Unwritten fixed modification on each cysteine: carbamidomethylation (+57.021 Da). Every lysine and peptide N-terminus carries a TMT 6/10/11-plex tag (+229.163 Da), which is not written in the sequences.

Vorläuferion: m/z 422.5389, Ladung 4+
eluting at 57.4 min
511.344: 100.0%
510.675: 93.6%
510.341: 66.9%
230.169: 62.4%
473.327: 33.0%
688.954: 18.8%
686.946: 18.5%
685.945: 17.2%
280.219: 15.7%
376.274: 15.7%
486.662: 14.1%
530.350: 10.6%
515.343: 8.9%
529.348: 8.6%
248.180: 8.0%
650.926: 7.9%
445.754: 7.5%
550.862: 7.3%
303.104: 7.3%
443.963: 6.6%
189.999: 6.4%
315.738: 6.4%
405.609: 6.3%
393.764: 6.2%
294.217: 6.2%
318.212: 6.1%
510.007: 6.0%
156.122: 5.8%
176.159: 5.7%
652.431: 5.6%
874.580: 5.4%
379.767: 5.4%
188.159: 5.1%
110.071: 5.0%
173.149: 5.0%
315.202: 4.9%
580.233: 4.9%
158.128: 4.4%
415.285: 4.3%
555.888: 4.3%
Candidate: AKQAKPK (90%)
Modifications: only the fixed ones; Calculated mass: 1686.1328 Da; Explained intensity: 21%; Cleavages seen: 4 of 6; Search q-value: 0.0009
Fragment annotation:
mz,ion
230.169,whole tag
473.327,y2
376.274,y1
515.343,y5++
405.609,b5+++
393.764,b3++

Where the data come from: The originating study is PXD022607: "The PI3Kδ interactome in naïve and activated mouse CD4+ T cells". The sample comes from Mus musculus. Streptavidin pull-down of p110δ-AviTag or control from lysates; in-gel trypsin digestion; TMT10plex labelling; high-pH reversed-phase fractionation; nLC-MS/MS on Q Exactive Plus with HCD. The sample: material: CD4+ T cell blasts; extract: streptavidin affinity purification; mixed: p110δ-AviTag vs control pull-down, unstimulated vs TCR-stimulated. The protease used was trypsin. The mass spectrometer used was Q Exactive Plus, with HCD as the fragmentation method.